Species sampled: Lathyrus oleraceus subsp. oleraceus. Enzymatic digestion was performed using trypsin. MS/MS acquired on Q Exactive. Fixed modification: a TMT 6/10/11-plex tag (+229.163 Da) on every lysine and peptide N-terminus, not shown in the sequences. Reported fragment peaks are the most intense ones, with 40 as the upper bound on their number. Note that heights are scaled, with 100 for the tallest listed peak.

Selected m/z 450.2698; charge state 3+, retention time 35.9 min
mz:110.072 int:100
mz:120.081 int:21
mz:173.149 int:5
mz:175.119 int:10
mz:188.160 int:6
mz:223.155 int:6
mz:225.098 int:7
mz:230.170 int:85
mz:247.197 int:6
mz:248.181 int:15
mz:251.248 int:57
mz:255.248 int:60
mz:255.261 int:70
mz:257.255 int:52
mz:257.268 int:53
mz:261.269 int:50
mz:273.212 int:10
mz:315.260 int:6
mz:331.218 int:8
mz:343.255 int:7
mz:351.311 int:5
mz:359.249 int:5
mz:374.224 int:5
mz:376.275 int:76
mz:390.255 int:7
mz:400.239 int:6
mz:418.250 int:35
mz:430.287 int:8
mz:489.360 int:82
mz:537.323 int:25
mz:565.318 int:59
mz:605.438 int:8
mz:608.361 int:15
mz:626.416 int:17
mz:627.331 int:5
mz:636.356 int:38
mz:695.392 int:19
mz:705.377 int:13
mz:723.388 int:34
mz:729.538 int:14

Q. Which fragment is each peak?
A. 376.275 y1; 489.360 y2; 626.416 y3; 331.218 b1; 418.250 b2; 565.318 b3; 636.356 b4; 723.388 b5; 359.249 y1-NH3; 400.239 b2-H2O; 705.377 b5-H2O; 390.255 a2; 537.323 a3; 608.361 a4; 695.392 a5; 225.098 int(SH); 110.072 immonium H; 120.081 immonium F; 230.170 tag ion

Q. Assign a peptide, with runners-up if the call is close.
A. TSFASHLK
Est. probability: 99%